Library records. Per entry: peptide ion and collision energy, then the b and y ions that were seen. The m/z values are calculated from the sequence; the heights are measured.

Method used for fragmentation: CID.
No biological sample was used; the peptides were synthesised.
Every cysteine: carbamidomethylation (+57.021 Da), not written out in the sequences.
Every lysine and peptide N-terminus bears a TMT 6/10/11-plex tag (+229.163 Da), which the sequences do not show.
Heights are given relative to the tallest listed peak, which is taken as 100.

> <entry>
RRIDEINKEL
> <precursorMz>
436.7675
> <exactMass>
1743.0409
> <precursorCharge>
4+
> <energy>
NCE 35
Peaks
132.102 [2] y1
257.499 [8] b4+++
300.514 [3] b5+++
338.208 [2] b6+++
366.726 [2] y4++
376.223 [14] b7+++
386.271 [6] b1
450.267 [1] b5++
495.309 [49] b8+++
506.809 [2] b6++
538.323 [100] b9+++
563.830 [3] b7++
618.402 [2] y3
END

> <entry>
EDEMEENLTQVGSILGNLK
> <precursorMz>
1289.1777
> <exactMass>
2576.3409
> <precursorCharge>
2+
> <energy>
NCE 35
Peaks
359.213 [1] b1
376.276 [8] y1
474.240 [28] b2
489.360 [10] y2
603.282 [26] b3
660.424 [37] y4
734.323 [14] b4
773.508 [37] y5
863.365 [32] b5
886.592 [14] y6
973.624 [17] y7
992.408 [36] b6
1030.646 [100] y8
1106.451 [36] b7
1129.714 [42] y9
1219.535 [38] b8
1257.773 [26] y10
1320.583 [19] b9
1358.820 [38] y11
1448.641 [37] b10
1471.905 [16] y12
1547.710 [51] b11
1585.948 [18] y13
1604.731 [10] b12
1691.763 [7] b13
1714.990 [14] y14
1804.847 [8] b14
1844.033 [6] y15
1917.931 [14] b15
1975.073 [9] y16
END

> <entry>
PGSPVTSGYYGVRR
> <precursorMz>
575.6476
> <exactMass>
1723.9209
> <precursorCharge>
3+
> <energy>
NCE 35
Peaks
175.119 [9] y1
325.690 [7] y5++
331.220 [4] y2
384.244 [2] b2
407.222 [5] y6++
430.288 [4] y3
435.733 [9] y7++
471.276 [32] b3
479.249 [7] y8++
487.310 [12] y4
529.773 [11] y9++
568.329 [2] b4
650.373 [9] y5
667.398 [26] b5
671.349 [5] y12++
699.860 [9] y13++
768.445 [11] b6
775.912 [100] b13++
813.437 [2] y6
855.477 [7] b7
870.458 [2] y7
912.499 [16] b8
957.490 [2] y8
1075.562 [7] b9
END

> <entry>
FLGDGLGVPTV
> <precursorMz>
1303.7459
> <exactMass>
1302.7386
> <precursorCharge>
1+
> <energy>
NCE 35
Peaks
377.239 [2] b1
490.323 [4] b2
547.344 [3] b3
662.371 [52] b4
719.393 [10] b5
814.430 [1] y9
832.477 [22] b6
889.498 [69] b7
988.567 [100] b8
1085.619 [1] b9
1186.667 [7] b10
END

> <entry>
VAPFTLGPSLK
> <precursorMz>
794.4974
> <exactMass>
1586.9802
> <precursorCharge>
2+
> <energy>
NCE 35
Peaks
329.239 [32] b1
376.276 [17] y1
400.276 [48] b2
489.360 [6] y2
497.328 [2] b3
576.392 [3] y3
594.863 [3] y9++
630.382 [6] y10++
644.397 [10] b4
673.445 [38] y4
730.466 [81] y5
745.445 [21] b5
843.550 [24] y6
858.529 [25] b6
915.550 [21] b7
944.598 [20] y7
1091.666 [6] y8
1099.635 [5] b9
1188.719 [100] y9
1212.719 [7] b10
1259.756 [41] y10
END

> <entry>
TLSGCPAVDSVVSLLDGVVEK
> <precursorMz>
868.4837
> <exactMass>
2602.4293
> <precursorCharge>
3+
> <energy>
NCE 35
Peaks
376.276 [61] y1
444.302 [7] b2
505.318 [89] y2
531.334 [4] b3
588.355 [7] b4
594.855 [4] y9++
604.387 [100] y3
644.390 [2] y10++
693.924 [4] y11++
703.455 [17] y4
737.440 [22] y12++
748.386 [20] b5
760.477 [57] y5
794.953 [43] y13++
845.439 [46] b6
875.504 [17] y6
880.006 [4] y15++
988.588 [13] y7
1008.548 [4] y17++
1015.544 [22] b8
1101.672 [4] y8
1130.571 [2] b9
1188.704 [13] y9
1287.772 [13] y10
1316.672 [9] b11
1415.740 [28] b12
1502.772 [4] b13
1615.856 [4] b14
1728.940 [9] b15
END

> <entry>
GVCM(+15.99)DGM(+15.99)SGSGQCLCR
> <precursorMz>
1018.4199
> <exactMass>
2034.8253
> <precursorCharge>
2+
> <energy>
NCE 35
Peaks
335.150 [1] y2
386.260 [8] b2
448.234 [2] y3
546.291 [7] b3
608.264 [4] y4
672.260 [2] y12++
693.326 [4] b4
736.323 [3] y5
745.778 [23] y13++
793.344 [9] y6
808.353 [96] b5
865.375 [3] b6
880.376 [5] y7
937.398 [11] y8
1024.430 [6] y9
1099.442 [3] b8
1156.463 [2] b9
1171.465 [1] y10
1228.487 [100] y11
1243.495 [2] b10
1300.517 [2] b11
1343.514 [3] y12
1428.576 [3] b12
1490.549 [1] y13
1588.606 [1] b13
1650.580 [3] y14
1701.690 [2] b14
1749.648 [1] y15
1861.721 [2] b15
END

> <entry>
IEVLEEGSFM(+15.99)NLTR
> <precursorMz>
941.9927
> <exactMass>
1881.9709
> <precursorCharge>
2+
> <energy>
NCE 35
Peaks
343.254 [42] b1
389.251 [7] y3
471.229 [6] y8++
472.297 [97] b2
503.294 [10] y4
535.750 [6] y9++
571.365 [83] b3
650.329 [9] y5
656.814 [10] y11++
684.449 [69] b4
706.348 [4] y12++
797.397 [8] y6
813.492 [100] b5
884.429 [14] y7
942.535 [4] b6
999.556 [20] b7
1070.494 [35] y9
1086.588 [22] b8
1199.536 [24] y10
1233.656 [9] b9
1312.620 [26] y11
1380.692 [5] b10
1411.689 [20] y12
1494.735 [4] b11
1540.731 [31] y13
1607.819 [3] b12
1708.866 [6] b13
END